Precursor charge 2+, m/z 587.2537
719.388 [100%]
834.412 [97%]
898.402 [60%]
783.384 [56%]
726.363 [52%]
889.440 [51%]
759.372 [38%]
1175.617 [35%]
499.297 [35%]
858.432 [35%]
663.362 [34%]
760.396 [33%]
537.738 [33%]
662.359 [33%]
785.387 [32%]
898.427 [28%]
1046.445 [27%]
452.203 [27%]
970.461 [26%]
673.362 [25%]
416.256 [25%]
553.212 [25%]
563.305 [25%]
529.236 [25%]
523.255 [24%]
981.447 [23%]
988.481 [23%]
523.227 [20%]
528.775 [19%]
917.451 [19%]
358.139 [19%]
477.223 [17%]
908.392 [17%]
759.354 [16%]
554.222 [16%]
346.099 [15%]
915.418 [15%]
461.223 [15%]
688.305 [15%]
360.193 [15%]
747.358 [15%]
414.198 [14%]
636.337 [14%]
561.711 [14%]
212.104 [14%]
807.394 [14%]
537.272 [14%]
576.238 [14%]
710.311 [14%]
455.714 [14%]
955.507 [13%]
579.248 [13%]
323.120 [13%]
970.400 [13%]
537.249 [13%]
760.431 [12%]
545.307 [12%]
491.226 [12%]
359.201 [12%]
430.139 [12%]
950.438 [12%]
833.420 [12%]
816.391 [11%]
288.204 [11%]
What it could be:
1. GAM(+15.99)DGYM(+15.99)QLR | very strong, 99%
Mass error: -2.2 ppm
Matched intensity: 29%
Backbone bonds with an ion: 5 of 9
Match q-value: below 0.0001
Taxon: Schizosaccharomyces pombe
Precursor neutral mass: 1172.493 Da
Order taken from the database: G1-A2, M3-D4, M7-Q8, L9-R10
Fragment ions: 212.104 = b3-64, 288.204 = y2, 430.139 = b5-18, 491.226 = y8-64^2, 499.297 = y4-64, 523.227 = y8^2, 563.305 = y4, 719.388 = y6-64, 726.363 = y5, 783.384 = y6, 834.412 = y7-64, 981.447 = y8-64

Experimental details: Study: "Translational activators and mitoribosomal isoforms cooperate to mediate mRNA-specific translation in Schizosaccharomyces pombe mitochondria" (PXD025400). This sample is of Schizosaccharomyces pombe 927 origin. Conditions of this sample: material: mitochondria; extract: anti-cMyc immunoprecipitate. The enzyme used for digestion was trypsin. Instrument for these spectra: timsTOF Pro.